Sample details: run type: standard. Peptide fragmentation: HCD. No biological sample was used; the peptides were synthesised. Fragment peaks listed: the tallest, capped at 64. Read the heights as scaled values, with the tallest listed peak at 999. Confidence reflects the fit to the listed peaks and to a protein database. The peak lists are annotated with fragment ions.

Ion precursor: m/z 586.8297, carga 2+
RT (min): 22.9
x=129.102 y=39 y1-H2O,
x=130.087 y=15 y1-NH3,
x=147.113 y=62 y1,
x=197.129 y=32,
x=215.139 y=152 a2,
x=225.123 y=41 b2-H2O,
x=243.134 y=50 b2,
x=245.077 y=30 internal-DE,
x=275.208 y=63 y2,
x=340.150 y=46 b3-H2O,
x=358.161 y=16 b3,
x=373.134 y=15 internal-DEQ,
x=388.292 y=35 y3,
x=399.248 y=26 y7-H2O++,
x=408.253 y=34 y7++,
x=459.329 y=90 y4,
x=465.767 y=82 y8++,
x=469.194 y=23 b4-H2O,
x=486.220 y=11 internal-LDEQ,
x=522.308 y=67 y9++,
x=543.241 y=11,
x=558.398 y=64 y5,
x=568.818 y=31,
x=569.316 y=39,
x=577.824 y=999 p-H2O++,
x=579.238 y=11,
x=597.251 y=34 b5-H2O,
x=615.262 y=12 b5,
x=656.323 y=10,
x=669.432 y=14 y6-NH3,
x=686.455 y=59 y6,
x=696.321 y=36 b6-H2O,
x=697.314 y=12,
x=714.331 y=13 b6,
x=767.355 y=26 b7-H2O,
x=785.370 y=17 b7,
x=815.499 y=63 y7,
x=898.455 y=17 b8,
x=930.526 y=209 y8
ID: ELDEQVALKK
Estimated confidence: secure
Other possibilities: nothing close
Elemental formula: C51H89N13O18
Calculated mass: 1171.6449 Da
Precursor mass error: -0.0 ppm
Share of listed intensity explained: 94%
Backbone bonds with an ion: 9 of 9
Precursor neutral mass: 1171.645 Da
Residues whose order the peaks leave open: none